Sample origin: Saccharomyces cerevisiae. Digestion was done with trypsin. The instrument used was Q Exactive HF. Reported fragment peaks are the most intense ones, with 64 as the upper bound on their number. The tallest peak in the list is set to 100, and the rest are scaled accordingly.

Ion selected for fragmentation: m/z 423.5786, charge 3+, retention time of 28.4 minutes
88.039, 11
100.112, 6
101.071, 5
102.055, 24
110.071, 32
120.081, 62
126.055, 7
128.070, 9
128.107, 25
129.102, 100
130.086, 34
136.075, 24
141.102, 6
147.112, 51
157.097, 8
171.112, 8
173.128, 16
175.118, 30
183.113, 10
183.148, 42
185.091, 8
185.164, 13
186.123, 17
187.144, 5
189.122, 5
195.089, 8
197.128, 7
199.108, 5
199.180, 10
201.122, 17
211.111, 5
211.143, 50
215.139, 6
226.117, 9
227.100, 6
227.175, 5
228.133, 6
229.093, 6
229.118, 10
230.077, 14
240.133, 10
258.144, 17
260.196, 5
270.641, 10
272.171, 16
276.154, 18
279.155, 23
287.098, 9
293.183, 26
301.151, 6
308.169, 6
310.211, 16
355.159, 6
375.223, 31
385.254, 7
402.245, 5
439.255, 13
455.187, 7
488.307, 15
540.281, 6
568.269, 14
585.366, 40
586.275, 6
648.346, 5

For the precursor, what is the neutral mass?
1267.714 Da [(m/z − 1.00728) × 3].

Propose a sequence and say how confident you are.
GKDNGLVPLVEK
How sure: confident

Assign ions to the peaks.
imm. D: 88.039
imm. E: 102.055
y1-H2O: 129.102
y1-NH3: 130.086
y1: 147.112
b2: 186.123
y2-H2O: 258.144
y2: 276.154
internal-DNG: 287.098
y5²⁺: 293.183
b3: 301.151
internal-LVP: 310.211
y3: 375.223
internal-PLVE: 439.255
b5-NH3: 455.187
y4: 488.307
b6-NH3: 568.269

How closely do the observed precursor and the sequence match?
The calculated m/z comes out at 423.5785, for an error of +0.3 ppm.